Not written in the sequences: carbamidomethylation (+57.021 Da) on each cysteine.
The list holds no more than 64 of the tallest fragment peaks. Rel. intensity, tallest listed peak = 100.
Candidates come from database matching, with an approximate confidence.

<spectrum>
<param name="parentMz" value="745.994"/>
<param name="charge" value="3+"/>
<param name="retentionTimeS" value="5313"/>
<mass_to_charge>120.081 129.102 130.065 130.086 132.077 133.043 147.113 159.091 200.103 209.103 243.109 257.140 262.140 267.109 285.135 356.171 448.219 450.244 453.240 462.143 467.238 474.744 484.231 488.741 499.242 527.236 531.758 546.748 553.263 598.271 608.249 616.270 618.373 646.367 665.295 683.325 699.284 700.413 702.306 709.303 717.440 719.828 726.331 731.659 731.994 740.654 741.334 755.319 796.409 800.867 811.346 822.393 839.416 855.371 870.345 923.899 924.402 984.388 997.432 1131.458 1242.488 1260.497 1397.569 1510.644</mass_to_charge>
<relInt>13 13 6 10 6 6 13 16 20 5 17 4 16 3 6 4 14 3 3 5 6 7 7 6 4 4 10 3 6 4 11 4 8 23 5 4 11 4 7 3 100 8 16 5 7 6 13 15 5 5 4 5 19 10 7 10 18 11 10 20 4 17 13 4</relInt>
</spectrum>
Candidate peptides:
1. (+43.01)-AQFHAQIHEFNDFCWDK (high, 85%)
Modified residues: carbamylation on the N-terminus
Intensity explained: 66%
Bond coverage: 15 of 16
Measured neutral mass: 2234.960 Da
Residues the ladder does not order: A1-Q2
Peak identities: 200.103 = internal AQ, 1131.458 = y8, 839.416 = b7, 924.402 = y14^2+ iso1, 243.109 = b2, 1260.497 = y9, 262.140 = y2, 726.331 = b6, 159.091 = W immonium, 755.319 = y5, 448.219 = y3, 147.113 = y1, 129.102 = y1-18, 741.334 = b12^2+, 120.081 = F immonium, 1397.569 = y10, 984.388 = y7, 608.249 = y4, 699.284 = y10^2+, 855.371 = y13^2+, 923.899 = y14^2+, 997.432 = y15^2+, 130.086 = y1-17, 870.345 = y6, 484.231 = internal QFHA, 285.135 = internal FH, 488.741 = b8^2+, 553.263 = b9^2+, 133.043 = C(cam) immonium, 822.393 = b7-17, 209.103 = internal HA, 665.295 = y15^3+, 462.143 = internal CWD, 811.346 = y12-17^2+, 527.236 = b4, 1510.644 = y11, 257.140 = internal FH-28, 616.270 = y14^3+, 1242.488 = y9-18, 499.242 = a4, 598.271 = b5, 356.171 = internal FHA, 709.303 = b6-17, 267.109 = internal HE, 450.244 = internal HAQI

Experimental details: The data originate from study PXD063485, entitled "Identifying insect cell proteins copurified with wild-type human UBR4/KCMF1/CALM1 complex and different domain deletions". Source organism: Trichoplusia ni. The sample: strain: High Five cells; material: purified recombinant human UBR4/KCMF1/CALM1 complex with copurified insect proteins; extract: HisTrap affinity and size-exclusion purification. Digested with trypsin. These are HCD spectra acquired on Orbitrap Exploris 480.